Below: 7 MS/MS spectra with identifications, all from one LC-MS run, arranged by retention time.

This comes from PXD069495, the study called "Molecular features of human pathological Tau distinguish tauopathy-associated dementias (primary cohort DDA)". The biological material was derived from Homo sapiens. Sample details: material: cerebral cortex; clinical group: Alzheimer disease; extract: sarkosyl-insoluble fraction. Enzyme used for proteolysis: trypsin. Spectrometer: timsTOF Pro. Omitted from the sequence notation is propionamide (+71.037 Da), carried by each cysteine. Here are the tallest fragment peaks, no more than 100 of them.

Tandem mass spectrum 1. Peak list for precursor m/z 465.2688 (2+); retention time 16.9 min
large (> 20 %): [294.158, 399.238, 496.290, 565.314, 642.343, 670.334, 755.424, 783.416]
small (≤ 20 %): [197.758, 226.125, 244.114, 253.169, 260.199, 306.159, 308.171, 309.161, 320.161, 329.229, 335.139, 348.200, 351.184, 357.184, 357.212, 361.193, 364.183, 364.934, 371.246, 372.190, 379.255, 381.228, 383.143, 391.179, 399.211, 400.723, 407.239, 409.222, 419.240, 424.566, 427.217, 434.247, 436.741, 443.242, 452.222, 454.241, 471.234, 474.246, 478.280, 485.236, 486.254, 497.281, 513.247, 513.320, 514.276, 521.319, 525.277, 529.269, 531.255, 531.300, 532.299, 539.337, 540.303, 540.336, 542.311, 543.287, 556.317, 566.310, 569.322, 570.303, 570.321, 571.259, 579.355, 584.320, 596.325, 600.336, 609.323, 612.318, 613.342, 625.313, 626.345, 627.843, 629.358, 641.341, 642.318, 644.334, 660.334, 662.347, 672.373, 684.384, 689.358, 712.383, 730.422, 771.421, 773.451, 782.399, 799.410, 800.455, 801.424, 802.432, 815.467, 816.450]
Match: IREPCLK - confident
Modifications: only the fixed ones
Ions assigned: 755.424 is a(6), 670.334 is b(5), 642.343 is y(5)-H2O, 399.238 is b(3), 783.416 is b(6), 496.290 is b(4), 371.246 is a(3), 799.410 is y(6)-NH3, 260.199 is y(2), 253.169 is b(2)-NH3, 816.450 is y(6), 531.300 is y(4), 434.247 is y(3), 514.276 is y(4)-NH3, 660.334 is y(5), 381.228 is b(3)-H2O, 478.280 is b(4)-H2O

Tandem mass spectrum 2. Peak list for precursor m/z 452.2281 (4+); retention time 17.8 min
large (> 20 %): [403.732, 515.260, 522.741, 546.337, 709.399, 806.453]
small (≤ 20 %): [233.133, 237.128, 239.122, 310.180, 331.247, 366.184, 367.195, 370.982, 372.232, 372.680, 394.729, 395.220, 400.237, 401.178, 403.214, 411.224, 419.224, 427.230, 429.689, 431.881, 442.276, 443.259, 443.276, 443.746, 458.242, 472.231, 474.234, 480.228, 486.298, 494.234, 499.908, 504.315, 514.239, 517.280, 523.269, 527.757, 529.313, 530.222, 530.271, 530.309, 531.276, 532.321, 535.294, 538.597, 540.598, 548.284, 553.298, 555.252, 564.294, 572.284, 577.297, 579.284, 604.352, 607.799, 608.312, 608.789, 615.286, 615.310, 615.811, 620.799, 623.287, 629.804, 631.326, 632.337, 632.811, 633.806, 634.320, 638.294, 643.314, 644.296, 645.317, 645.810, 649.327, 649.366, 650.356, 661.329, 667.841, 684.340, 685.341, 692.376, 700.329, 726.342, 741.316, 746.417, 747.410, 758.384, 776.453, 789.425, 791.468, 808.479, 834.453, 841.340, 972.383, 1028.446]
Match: SVGRDEREDITHTYK - confident
Modifications: none
Ions assigned: 522.741 is b(9) 2+, 515.260 is b(5), 629.804 is b(11) 2+, 411.224 is y(3), 548.284 is y(4), 620.799 is b(11)-H2O 2+, 310.180 is y(2), 631.326 is y(5)-H2O, 649.327 is y(5), 579.284 is b(10) 2+, 644.296 is b(6), 400.237 is b(4), 540.598 is y(13) 3+, 530.271 is y(4)-H2O

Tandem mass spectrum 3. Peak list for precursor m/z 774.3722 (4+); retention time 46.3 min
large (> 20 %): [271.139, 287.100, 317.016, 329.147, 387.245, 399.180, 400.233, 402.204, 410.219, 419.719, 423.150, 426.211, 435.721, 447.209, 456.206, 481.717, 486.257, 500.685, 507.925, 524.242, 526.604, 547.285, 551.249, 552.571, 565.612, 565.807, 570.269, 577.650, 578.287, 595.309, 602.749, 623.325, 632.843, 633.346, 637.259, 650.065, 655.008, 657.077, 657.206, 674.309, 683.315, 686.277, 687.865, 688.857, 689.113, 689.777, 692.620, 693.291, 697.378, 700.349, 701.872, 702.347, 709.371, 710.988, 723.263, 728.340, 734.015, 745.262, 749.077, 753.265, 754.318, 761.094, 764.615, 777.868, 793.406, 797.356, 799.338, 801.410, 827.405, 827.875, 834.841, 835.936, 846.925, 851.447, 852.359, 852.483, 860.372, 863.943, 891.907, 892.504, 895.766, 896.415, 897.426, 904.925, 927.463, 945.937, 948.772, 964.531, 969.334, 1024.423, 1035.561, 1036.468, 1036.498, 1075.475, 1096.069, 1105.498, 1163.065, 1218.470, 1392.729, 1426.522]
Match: ADSHLVCVQNDDGNYQTQAISIHNQPR - fairly confident
Modifications: only the fixed ones
Ions assigned: 851.447 is y(7), 797.356 is b(7), 863.943 is y(15) 2+, 623.325 is b(6), 524.242 is b(5), 964.531 is y(8), 687.865 is y(12)-H2O 2+, 1035.561 is y(9), 632.843 is y(11) 2+, 399.180 is b(7) 2+, 896.415 is b(8), 400.233 is y(3), 1392.729 is y(12)

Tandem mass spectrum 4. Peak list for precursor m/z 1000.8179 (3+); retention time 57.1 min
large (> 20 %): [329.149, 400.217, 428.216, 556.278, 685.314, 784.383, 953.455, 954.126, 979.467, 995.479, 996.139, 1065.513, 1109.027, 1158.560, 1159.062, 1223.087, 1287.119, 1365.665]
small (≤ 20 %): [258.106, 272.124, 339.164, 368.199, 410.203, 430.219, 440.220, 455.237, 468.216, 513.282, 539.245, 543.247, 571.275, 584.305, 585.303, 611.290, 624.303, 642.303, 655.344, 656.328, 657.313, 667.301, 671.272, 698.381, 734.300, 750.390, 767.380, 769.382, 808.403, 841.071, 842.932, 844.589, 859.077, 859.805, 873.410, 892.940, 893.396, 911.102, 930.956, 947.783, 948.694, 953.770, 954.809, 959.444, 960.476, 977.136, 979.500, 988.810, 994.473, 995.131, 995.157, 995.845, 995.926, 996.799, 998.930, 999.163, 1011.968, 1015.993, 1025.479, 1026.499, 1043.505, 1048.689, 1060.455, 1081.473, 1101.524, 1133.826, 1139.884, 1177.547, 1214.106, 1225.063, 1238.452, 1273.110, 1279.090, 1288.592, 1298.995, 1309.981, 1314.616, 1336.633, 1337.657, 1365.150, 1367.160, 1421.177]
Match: AAEGVQEVSTACTWNGRPCSLSVHIDK - fairly confident
Modifications: only the fixed ones
Ions assigned: 685.314 is b(7), 1109.027 is y(19) 2+, 1287.119 is y(22) 2+, 784.383 is b(8), 1159.062 is y(20) 2+ M+1, 556.278 is b(6), 1223.087 is y(21) 2+, 1065.513 is y(18) 2+, 400.217 is a(5), 428.216 is b(5), 1158.560 is y(20) 2+, 953.455 is y(25) 3+, 329.149 is b(4), 979.467 is y(16) 2+, 995.131 is prec-NH3 3+, 698.381 is y(6), 272.124 is b(3), 1025.479 is b(11)-H2O, 977.136 is y(26) 3+, 667.301 is b(7)-H2O, 585.303 is y(10) 2+, 1421.177 is y(25)-NH3 2+, 539.245 is b(6)-NH3, 410.203 is b(5)-H2O, 1043.505 is b(11), 1365.150 is y(24) 2+, 1336.633 is y(23) 2+

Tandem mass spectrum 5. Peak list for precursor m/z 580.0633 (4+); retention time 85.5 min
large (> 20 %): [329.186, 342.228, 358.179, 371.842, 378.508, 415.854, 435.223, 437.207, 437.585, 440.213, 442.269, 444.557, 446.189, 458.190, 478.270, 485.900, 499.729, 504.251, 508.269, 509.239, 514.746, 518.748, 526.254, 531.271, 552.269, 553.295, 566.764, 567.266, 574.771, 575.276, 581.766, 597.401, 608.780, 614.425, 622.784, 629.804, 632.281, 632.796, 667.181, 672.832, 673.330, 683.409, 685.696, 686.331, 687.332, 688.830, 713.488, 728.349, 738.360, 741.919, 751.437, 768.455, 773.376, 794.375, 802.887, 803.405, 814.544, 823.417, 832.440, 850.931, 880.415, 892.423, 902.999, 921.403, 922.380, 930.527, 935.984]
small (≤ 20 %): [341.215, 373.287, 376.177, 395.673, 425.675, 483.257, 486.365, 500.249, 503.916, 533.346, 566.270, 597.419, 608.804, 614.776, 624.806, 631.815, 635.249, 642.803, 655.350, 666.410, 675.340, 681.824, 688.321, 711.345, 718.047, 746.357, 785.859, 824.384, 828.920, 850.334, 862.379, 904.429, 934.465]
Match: MPLATSTDHGHNLQTVQLLIK - fairly confident
Modifications: none
Ions assigned: 614.425 is y(5), 713.488 is y(6), 814.544 is y(7), 597.401 is y(5)-NH3, 794.375 is b(15)-NH3 2+, 741.919 is y(13)-H2O 2+, 575.276 is b(11) 2+ M+1, 622.784 is b(12)-H2O 2+, 802.887 is b(15) 2+, 574.771 is b(11) 2+, 486.365 is y(4), 688.321 is b(13) 2+, 373.287 is y(3)

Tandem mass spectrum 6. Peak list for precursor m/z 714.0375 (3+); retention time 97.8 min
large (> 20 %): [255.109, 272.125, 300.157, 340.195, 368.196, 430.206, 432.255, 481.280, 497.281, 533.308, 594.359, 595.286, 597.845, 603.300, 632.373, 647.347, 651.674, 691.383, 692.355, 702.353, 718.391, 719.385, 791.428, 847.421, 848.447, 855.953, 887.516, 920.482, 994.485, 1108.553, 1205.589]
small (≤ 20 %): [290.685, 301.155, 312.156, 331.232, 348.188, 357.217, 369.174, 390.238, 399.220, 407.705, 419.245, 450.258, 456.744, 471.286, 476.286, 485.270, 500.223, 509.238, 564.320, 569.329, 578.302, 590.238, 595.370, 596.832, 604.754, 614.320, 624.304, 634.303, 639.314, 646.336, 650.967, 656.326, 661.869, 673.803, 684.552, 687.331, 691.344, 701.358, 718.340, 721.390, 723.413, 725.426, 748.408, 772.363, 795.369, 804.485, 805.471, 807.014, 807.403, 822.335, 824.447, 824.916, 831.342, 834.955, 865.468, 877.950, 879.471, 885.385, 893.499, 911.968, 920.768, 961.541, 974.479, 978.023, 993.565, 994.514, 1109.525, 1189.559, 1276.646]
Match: [Acetyl]-PGGLLLGDVAPNFEANTTVGR - fairly confident
Modifications: acetylation on the N-terminus
Ions assigned: 603.300 is y(11) 2+, 1205.589 is y(11), 847.421 is y(8), 718.391 is y(7), 647.347 is y(6), 432.255 is y(4), 430.206 is internal APNF, 1108.553 is y(10), 994.485 is y(9), 632.373 is b(7)-H2O, 533.308 is y(5), 272.125 is internal GDV, 701.358 is y(7)-NH3, 1276.646 is y(12)

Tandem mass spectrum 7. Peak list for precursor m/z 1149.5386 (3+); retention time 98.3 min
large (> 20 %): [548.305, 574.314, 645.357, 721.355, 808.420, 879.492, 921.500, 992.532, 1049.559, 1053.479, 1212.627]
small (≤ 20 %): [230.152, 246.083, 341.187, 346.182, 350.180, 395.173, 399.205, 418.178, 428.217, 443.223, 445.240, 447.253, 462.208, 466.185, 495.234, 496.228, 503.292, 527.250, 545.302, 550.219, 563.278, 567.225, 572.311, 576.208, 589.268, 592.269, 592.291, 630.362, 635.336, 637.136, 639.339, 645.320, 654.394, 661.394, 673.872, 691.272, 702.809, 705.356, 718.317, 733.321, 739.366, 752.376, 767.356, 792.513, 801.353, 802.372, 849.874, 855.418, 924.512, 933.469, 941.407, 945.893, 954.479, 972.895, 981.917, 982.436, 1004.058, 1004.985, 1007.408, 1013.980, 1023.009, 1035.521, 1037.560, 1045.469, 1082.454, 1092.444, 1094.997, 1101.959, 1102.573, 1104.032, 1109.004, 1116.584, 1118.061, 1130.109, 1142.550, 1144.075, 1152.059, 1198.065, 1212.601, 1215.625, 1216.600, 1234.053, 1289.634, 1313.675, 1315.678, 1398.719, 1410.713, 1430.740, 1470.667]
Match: LYDVTFENAGMYQCIAENTYGAIYANAELK - fairly confident
Modifications: only the fixed ones
Ions assigned: 808.420 is y(7), 1049.559 is y(10), 1053.479 is b(9), 921.500 is y(8), 645.357 is y(6), 1212.627 is y(11), 721.355 is b(6)-H2O, 992.532 is y(9), 574.314 is y(5), 705.356 is y(13)-H2O 2+, 1313.675 is y(12), 739.366 is b(6), 592.291 is b(5), 1410.713 is y(13)-NH3, 982.436 is b(8), 1094.997 is y(19)-NH3 2+